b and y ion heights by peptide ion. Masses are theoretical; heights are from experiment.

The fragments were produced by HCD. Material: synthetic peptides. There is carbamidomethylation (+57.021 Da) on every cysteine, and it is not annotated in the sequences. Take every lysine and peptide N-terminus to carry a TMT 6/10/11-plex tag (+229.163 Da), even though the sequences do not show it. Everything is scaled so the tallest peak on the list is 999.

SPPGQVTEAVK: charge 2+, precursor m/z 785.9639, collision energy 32
317.202;370 = b1,376.276;180 = y1,414.255;10 = b2,475.344;70 = y2,546.381;110 = y3,568.329;20 = b4,579.340;60 = y9++,627.866;999 = y10++,675.424;50 = y4,696.388;50 = b5,
776.472;110 = y5,795.456;30 = b6,875.540;50 = y6,896.504;10 = b7,1003.599;10 = y7,1025.547;30 = b8,1060.620;30 = y8,1096.584;40 = b9,1157.673;70 = y9,1195.652;30 = b10,
1254.725;160 = y10

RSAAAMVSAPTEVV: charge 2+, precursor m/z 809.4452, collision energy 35
118.086;50 = y1,217.155;130 = y2,386.271;40 = b1,447.245;20 = y4,458.765;240 = b7++,473.303;20 = b2,502.281;659 = b8++,537.800;649 = b9++,544.298;190 = y5,586.326;150 = b10++,
615.335;70 = y6,636.850;390 = b11++,686.415;90 = b5,701.372;999 = b12++,750.906;170 = b13++,801.435;40 = y8,817.455;190 = b6,916.524;190 = b7,1003.556;290 = b8,1074.593;719 = b9,
1272.693;40 = b11,1401.736;150 = b12

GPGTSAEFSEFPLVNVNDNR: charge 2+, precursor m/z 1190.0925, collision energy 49
175.119;539 = y1,287.192;659 = b1,289.162;999 = y2,384.244;70 = b2,404.189;50 = y3,441.266;230 = b3,518.232;70 = y4,542.314;230 = b4,617.300;40 = y5,629.346;320 = b5,
700.383;280 = b6,731.343;40 = y6,829.425;480 = b7,976.494;100 = b8,1040.548;20 = y9,1063.526;60 = b9,1187.617;20 = y10,1192.568;80 = b10,1339.637;10 = b11

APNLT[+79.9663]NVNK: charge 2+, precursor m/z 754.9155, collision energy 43
301.207;999 = b1,376.276;539 = y1,398.260;40 = b2,490.319;519 = y2,512.303;290 = b3,589.387;220 = y3,625.387;110 = b4,703.430;240 = y4

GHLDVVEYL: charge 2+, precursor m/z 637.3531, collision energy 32
132.102;90 = y1,295.165;280 = y2,326.684;709 = b4++,376.219;999 = b5++,424.251;50 = b2,425.753;430 = b6++,490.274;669 = b7++,537.335;70 = b3,571.806;50 = b8++,652.362;290 = b4,
751.430;330 = b5,850.498;240 = b6,979.541;350 = b7,1142.604;20 = b8

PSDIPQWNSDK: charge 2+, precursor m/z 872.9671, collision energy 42
376.276;340 = y1,414.255;70 = b2,491.303;40 = y2,529.282;999 = b3,578.335;70 = y3,642.366;100 = b4,692.378;60 = y4,739.419;20 = b5,867.477;30 = b6,878.457;50 = y5,
1103.568;70 = y7

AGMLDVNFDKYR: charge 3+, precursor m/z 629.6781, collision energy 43
120.081;210 = Imm-F,175.119;539 = y1,301.207;250 = b1,338.182;130 = y2,348.224;559 = y3++,358.229;440 = b2,405.737;40 = y4++,479.271;50 = y5++,489.269;669 = b3,536.293;50 = y6++,
585.827;320 = y7++,602.353;220 = b4,643.341;20 = y8++,695.440;160 = y3,699.883;30 = y9++,717.380;999 = b5,765.403;20 = y10++,793.914;50 = y11++,810.467;40 = y4,816.449;80 = b6,
856.958;30 = b11++,930.492;70 = b7,957.536;30 = y5,1071.578;70 = y6,1170.647;50 = y7,1192.587;50 = b9,1285.674;40 = y8,1398.758;20 = y9

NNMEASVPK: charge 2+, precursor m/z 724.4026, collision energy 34
344.213;140 = b1,376.276;100 = y1,430.258;40 = y6++,458.256;130 = b2,473.328;999 = y2,572.397;70 = y3,589.297;100 = b3,659.429;90 = y4,718.339;180 = b4,730.466;110 = y5,
789.376;120 = b5,876.408;220 = b6,975.477;190 = b7,990.549;20 = y7,1104.592;20 = y8

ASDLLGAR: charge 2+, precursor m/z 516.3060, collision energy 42
175.119;799 = y1,246.156;50 = y2,301.207;180 = b1,303.178;90 = y3,388.239;70 = b2,416.262;70 = y4,503.266;999 = b3,529.346;599 = y5,616.350;480 = b4,644.373;30 = y6,
729.434;90 = b5,731.405;70 = y7,786.456;140 = b6

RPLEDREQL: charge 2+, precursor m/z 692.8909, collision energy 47
132.102;180 = y1,363.229;130 = b4++,386.271;999 = b1,420.742;739 = b5++,498.793;160 = b6++,545.304;779 = y4,563.314;290 = b7++,596.408;90 = b3,627.344;150 = b8++,660.331;430 = y5,
725.451;200 = b4,789.374;150 = y6,840.478;529 = b5,902.458;110 = y7,999.511;769 = y8

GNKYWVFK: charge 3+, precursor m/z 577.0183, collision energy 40
287.192;140 = b1,376.276;689 = y1,379.750;300 = b3++,401.235;170 = b2,461.282;619 = b4++,523.344;999 = y2,554.321;859 = b5++,603.855;440 = b6++,622.413;529 = y3,664.910;50 = y6++,
677.390;120 = b7++,721.932;50 = y7++,758.492;60 = b3,808.492;280 = y4,921.556;100 = b4,971.555;110 = y5,1107.635;60 = b5,1206.703;40 = b6

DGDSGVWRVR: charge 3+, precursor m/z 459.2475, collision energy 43
175.119;999 = y1,215.648;40 = y3++,274.187;360 = y2,308.688;110 = y4++,345.197;210 = b1,358.222;60 = y5++,386.732;70 = y6++,402.219;260 = b2,430.248;809 = y7++,487.762;20 = y8++,
516.273;190 = y9++,517.246;699 = b3,551.778;50 = b8++,604.278;170 = b4,616.368;60 = y4,661.299;410 = b5,760.367;70 = b6,772.458;10 = y6,859.490;10 = y7,946.447;10 = b7

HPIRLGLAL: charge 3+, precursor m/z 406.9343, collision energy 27
132.102;695 = y1,184.118;72 = b1++,203.139;261 = y2,367.229;434 = b1,426.787;72 = y8++,452.290;246 = b6++,486.329;14 = y5,508.832;999 = b7++,544.351;970 = b8++,642.430;58 = y6,
755.514;14 = y7,852.567;29 = y8,903.573;14 = b6

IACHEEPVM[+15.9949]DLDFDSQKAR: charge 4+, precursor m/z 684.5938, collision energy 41
175.119;210 = y1,246.156;30 = y2,343.254;210 = b1,356.194;599 = b4++,366.240;30 = y4++,409.756;679 = y5++,414.291;390 = b2,420.715;699 = b5++,467.269;40 = y6++,485.237;370 = b6++,
533.763;130 = b7++,540.804;559 = y7++,574.322;999 = b3,583.297;30 = b8++,598.317;110 = y8++,603.414;40 = y3,654.859;340 = y9++,711.381;220 = b4,712.373;220 = y10++,785.890;50 = y11++,
818.505;140 = y5,835.424;30 = y12++,840.424;140 = b5,883.951;30 = y13++,933.531;40 = y6,969.466;120 = b6,1080.600;60 = y7,1195.627;40 = y8,1308.711;20 = y9